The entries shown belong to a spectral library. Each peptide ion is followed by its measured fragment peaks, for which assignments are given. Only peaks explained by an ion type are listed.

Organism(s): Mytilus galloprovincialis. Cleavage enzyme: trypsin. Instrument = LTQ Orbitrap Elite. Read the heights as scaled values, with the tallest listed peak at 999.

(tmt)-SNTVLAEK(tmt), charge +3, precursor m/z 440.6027
<pre>
102.055 = 116 immonium E
230.170 = 760 cleaved tag
317.202 = 139 b1+
376.276 = 999 y1+
431.245 = 400 b2+
487.308 = 203 y2-H2O+
504.298 = 252 a3+
505.315 = 506 y2+
514.281 = 132 b3-H2O+
532.293 = 775 b3+
576.356 = 410 y3+
631.365 = 251 b4+
689.437 = 298 y4+
744.443 = 118 b5+
</pre>
Certainty: 99%

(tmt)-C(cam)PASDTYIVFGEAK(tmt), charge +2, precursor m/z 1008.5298
<pre>
230.170 = 999 cleaved tag
362.206 = 687 a1+
376.276 = 130 y1+
390.201 = 546 b1+
447.314 = 289 y2+
558.292 = 172 b3+
633.376 = 317 y4+
635.269 = 162 int PASDTY
760.351 = 417 b5+
780.444 = 337 y5+
861.395 = 351 b6+
879.513 = 442 y6+
992.595 = 152 y7+
996.465 = 185 a7+
1024.465 = 589 b7+
1109.546 = 106 a8+
1137.542 = 500 b8+
1155.667 = 113 y8+
1236.616 = 311 b9+
1256.696 = 209 y9+
1383.679 = 220 b10+
1626.851 = 373 y13+
</pre>
Certainty: 99%

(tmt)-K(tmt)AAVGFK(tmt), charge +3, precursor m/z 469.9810
<pre>
120.081 = 106 immonium F
230.170 = 740 cleaved tag
376.276 = 269 y1+
523.346 = 235 y2+
580.366 = 999 y3+
679.432 = 324 y4+
729.504 = 162 b3+
750.466 = 314 y5+
821.511 = 387 y6+
</pre>
Certainty: 99%